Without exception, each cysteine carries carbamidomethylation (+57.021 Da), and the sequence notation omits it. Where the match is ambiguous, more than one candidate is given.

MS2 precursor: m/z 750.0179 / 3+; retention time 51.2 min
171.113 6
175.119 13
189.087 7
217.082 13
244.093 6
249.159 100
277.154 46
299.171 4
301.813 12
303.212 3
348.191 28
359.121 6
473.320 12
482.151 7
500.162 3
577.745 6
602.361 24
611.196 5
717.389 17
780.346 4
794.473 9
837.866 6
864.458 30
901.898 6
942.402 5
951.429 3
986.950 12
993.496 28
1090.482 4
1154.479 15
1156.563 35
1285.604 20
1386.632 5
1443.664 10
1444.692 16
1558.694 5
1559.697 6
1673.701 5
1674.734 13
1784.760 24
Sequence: YIAVQDDGTEYEFDEGLKR 99%
Chemical formula: C99H146N24O36; Calculated mass: 2247.0332 Da; Intensity explained: 74%; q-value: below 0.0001; Observed mass: 2247.032 Da
Ion assignments: int. AV (171.113), y(1)+ (175.119), int. QD (244.093), a(2)+ (249.159), b(2)+ (277.154), int. AVQ (299.171), y(2)+ (303.212), b(3)+ (348.191), int. QDD (359.121), y(4)+ (473.320), y(5)+ (602.361), y(6)+ (717.389), y(7)+ (864.458), y(8)+ (993.496), y(9)+ (1156.563), y(10)+ (1285.604), y(11)+ (1386.632), y(12)+ (1443.664), y(13)+ (1558.694), y(13)+ isotope (1559.697), y(15)-NH3+ (1784.760)

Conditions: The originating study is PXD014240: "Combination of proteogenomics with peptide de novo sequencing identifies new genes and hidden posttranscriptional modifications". In terms of species, the sample is from Sordaria macrospora. Recorded for this sample: strain: R19027 (wild type); genotype: wild type; genome: PRJNA391581; material: mycelium; time: 7 days; medium: BMM liquid medium; method: trypsin digestion, pH 8. Peptides were produced with trypsin as the protease.